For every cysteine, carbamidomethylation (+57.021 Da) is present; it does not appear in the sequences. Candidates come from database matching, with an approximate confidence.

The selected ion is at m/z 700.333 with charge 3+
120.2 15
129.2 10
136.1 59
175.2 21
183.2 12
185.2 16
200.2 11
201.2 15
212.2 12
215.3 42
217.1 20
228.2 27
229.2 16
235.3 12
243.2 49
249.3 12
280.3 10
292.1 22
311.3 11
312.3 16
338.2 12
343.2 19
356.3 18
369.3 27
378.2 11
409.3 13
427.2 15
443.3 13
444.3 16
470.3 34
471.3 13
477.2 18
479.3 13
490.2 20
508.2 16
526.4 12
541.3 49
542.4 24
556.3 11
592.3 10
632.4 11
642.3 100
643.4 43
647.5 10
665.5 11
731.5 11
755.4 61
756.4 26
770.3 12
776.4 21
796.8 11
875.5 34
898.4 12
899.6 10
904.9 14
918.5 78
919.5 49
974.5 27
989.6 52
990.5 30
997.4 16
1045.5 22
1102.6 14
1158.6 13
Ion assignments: imm F (120.2), imm Y (136.1), y1 (175.2), y3(2+) (185.2), b3 (292.1), y2 (312.3), y3 (369.3), y7(2+) (378.2), y4 (470.3), y4+i (471.3), b5-H2O or b9-H2O(2+) (490.2), b5 (508.2), y5 (541.3), y5+i (542.4), y6 (642.3), y6+i (643.4), y12(2+) (665.5), y7 (755.4), y7+i (756.4), b7 (770.3), y16(2+) (904.9), y8 (918.5), y8+i (919.5), y9 (989.6), y9+i (990.5), b9 (997.4), y10 (1102.6)
Candidates, best first:
#1 SGM[+15.9949]SEFDINIAYLTATGHR (confidence 0.50)
#2 SGM[+15.9949]SEFDINLAYLTATGHR (confidence 0.50)
The I/L forms fit the peaks equally well.
Measured neutral mass: 2097.977 Da

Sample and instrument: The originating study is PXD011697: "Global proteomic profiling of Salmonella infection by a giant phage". Experimental condition: organism: Salmonella enterica serovar Typhimurium; material: cells; medium: M9CA medium with glucose. Digest: trypsin. The mass spectrometer was Orbitrap Fusion Lumos. Expect fragment mass errors of up to 0.5 m/z.